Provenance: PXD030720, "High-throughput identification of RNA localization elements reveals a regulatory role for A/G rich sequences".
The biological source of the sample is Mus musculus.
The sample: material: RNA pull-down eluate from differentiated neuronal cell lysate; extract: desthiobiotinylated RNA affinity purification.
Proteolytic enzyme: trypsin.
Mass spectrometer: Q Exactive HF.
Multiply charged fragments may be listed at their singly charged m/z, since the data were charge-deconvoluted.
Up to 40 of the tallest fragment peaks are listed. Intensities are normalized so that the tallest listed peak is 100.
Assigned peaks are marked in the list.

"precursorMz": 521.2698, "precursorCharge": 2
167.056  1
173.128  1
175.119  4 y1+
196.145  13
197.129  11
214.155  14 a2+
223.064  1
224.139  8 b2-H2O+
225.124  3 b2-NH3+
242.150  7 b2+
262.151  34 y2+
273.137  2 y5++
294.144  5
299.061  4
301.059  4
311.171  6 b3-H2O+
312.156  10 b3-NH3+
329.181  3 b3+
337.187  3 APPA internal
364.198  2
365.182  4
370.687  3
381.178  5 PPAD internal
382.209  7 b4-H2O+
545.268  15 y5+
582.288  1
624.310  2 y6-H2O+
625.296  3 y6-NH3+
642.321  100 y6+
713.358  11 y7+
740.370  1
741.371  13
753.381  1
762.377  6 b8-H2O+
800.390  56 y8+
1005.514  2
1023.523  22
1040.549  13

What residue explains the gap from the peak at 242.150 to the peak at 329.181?
The gap comes to 87.031. The residue that fits is serine (S), residue mass 87.032.

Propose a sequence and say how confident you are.
QLSAPPADSR
ID confidence: very high

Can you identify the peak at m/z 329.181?
What appears at m/z 329.181 is b3+, namely the first 3 residues (QLS), charge 1+.

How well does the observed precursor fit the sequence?
The deviation from the calculated m/z of 521.2698 is 0.0 ppm.

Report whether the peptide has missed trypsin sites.
Count: 0.